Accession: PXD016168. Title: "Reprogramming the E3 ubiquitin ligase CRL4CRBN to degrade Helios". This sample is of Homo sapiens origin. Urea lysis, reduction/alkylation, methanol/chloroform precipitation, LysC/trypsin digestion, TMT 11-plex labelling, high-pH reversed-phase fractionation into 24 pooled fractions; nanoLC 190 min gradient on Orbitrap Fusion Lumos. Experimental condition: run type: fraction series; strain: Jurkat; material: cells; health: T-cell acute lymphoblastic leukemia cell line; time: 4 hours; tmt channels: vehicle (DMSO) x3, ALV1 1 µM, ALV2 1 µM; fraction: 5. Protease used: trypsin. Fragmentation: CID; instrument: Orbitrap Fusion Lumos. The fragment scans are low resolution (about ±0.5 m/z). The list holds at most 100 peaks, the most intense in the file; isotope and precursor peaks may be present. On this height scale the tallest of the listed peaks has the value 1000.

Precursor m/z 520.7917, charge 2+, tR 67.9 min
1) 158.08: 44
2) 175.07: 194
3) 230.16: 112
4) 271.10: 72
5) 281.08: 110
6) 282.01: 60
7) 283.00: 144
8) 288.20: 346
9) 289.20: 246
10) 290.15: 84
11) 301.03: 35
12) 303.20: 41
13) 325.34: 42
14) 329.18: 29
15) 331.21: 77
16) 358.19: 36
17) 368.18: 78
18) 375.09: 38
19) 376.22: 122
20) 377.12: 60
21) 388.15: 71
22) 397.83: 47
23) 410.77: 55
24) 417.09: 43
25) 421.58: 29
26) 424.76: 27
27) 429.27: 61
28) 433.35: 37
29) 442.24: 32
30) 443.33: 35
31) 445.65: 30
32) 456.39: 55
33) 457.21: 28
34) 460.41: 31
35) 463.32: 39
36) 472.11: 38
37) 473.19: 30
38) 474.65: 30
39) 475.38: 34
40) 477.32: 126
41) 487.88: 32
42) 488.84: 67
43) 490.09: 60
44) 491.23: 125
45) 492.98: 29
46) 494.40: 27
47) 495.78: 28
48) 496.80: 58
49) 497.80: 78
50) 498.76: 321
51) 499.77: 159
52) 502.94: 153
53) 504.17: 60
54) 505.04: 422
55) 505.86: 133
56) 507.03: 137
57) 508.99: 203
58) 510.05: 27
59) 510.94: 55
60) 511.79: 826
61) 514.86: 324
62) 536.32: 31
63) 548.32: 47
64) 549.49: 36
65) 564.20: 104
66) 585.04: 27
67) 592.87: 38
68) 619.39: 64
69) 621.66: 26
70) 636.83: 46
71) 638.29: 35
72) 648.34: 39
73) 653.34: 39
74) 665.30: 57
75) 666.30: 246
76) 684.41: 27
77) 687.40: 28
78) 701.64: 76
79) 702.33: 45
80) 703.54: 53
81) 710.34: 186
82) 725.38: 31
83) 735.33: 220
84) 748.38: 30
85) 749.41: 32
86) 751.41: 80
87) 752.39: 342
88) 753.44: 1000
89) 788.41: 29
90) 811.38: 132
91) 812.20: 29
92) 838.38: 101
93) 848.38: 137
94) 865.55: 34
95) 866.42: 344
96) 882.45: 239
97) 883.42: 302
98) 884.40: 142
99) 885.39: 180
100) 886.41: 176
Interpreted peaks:
y1: 175.07
y2: 288.20
y5: 653.34
y6: 710.34
b1: 331.21
b2: 388.15
b4: 666.30
b5: 753.44
b6: 866.42
y1-NH3: 158.08
y2-NH3: 271.10
y3-NH3: 358.19
b4-H2O: 648.34
b5-H2O: 735.33
b6-H2O: 848.38
a1: 303.20
a3: 491.23
parent-H2O(2+): 511.79
Call: [TMT6plex]-TGMFSIR
Assignment confidence: very likely, 90%
Formula: C43[13C]4H78N11[15N]O12S
Calculated monoisotopic mass: 1039.5687 Da
Explained intensity: 37%
Bonds covered: 5 of 6
Neutral mass: 1039.569 Da
Residues the ladder does not order: M3-F4